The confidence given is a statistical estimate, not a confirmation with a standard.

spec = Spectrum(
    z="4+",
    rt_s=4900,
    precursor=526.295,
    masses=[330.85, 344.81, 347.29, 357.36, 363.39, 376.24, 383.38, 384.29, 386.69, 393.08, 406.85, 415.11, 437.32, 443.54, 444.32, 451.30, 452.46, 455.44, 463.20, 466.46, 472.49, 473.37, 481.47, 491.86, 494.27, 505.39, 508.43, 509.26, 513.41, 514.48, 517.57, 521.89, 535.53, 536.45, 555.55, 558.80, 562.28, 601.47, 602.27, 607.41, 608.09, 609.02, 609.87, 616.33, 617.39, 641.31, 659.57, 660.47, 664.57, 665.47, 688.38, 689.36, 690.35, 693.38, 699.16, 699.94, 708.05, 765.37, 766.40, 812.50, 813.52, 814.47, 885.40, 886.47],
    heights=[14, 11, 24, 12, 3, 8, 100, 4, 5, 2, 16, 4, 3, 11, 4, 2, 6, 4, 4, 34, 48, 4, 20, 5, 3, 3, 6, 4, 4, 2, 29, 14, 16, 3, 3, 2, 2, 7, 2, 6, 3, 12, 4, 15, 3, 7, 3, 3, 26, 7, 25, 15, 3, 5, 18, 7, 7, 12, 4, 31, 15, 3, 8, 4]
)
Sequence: YTRPGLPTFSQEVLHK(+229.16)
Reliability: near certain
Close rivals: n/a
Chemical formula: C94[13C]4H153N24[15N]O26
Matched intensity: 26%
Precursor neutral mass: 2101.151 Da
Order not shown by the fragments: Y1-L6, P7-T8, S10-L14
Peak annotations: 376.24 y1 | 513.41 y2 | 535.53 y7^2 | 609.02 y8^2 | 472.49 y10^3 | 688.38 b6 | 344.81 b6^2 | 443.54 b8^2 | 517.57 b9^2 | 521.89 prec-18^4

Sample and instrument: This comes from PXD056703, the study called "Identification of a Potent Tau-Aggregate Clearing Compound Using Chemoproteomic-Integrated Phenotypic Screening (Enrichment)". The sample comes from Homo sapiens. Experimental condition: strain: SH-SY5Y; material: cell lysate; extract: streptavidin enrichment of probe-labelled proteins. Proteolysis: trypsin. Instrument: Orbitrap Fusion Lumos; fragmentation: CID. Fragment m/z values are accurate only to about 0.5.